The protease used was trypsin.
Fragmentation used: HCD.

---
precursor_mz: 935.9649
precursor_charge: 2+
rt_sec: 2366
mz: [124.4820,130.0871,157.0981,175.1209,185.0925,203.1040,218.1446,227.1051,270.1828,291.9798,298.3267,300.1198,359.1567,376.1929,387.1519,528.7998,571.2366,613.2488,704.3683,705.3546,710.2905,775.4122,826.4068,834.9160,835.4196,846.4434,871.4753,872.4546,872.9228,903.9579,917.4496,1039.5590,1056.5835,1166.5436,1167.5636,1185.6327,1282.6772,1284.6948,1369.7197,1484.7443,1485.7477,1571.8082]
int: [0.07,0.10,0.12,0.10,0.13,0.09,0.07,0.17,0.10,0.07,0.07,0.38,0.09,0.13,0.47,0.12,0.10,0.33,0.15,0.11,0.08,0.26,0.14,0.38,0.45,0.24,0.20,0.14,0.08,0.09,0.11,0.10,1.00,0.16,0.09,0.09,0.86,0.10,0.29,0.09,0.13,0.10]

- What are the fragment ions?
  175.1209 is y1 +R, 376.1929 is y3 +SN, 704.3683 is y6 +TLN, 775.4122 is y7 +A, 846.4434 is y8 +A, 1056.5835 is y10 +PL, 528.7998 is y10++, 1185.6327 is y11 +E, 1282.6772 is y12 +P, 1369.7197 is y13 +S, 1484.7443 is y14 +D, 834.9160 is y16++ +PS, 203.1040 is b2 +TT, 1167.5636 is b12, 1039.5590 is y10-NH3, 826.4068 is y16-NH3++, 185.0925 is b2-H2O, 571.2366 is b6-H2O, 227.1051 is internal PE, 300.1198 is internal PSD, 387.1519 is internal PSDS, 613.2488 is internal PSDSPE, 835.4196 is y16++ 13C, 1485.7477 is y14 13C

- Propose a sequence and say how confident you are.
  TTPSDSPEPLAATLNSNR (99%)

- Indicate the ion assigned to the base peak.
  The annotation at m/z 1056.5835 is y10, which stands for the last 10 residues (PLAATLNSNR), charge 1+.